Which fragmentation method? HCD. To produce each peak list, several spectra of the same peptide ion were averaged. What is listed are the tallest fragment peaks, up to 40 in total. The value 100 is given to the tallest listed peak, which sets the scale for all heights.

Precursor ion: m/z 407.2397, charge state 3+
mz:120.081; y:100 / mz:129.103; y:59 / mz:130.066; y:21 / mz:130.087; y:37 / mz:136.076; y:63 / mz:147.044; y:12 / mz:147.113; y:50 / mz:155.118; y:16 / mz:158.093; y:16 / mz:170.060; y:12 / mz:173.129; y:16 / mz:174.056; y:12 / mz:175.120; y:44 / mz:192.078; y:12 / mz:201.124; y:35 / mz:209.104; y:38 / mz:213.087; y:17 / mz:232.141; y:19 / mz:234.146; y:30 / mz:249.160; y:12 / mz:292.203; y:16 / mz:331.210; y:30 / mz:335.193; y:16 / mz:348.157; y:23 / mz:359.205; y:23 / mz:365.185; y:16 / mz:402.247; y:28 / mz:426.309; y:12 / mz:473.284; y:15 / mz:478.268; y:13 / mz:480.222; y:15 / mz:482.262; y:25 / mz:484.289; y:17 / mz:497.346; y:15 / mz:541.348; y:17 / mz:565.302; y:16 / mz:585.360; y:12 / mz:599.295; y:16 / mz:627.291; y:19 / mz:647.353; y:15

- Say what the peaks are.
  y1 147.11
y2 365.19
y3 478.27
y4 565.30
b4 426.31
b5 497.35
y1-H2O 129.10
y1-NH3 130.09
y2-NH3 348.16

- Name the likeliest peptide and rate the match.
    KLAIAASSLW(+31.99)K (confidence 0.99)

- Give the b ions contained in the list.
  b4 and b5.

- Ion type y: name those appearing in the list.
  y1, y2, y3 and y4.

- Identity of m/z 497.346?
  That's b5 at m/z 497.346, in other words the first 5 residues (KLAIA), charge 1+.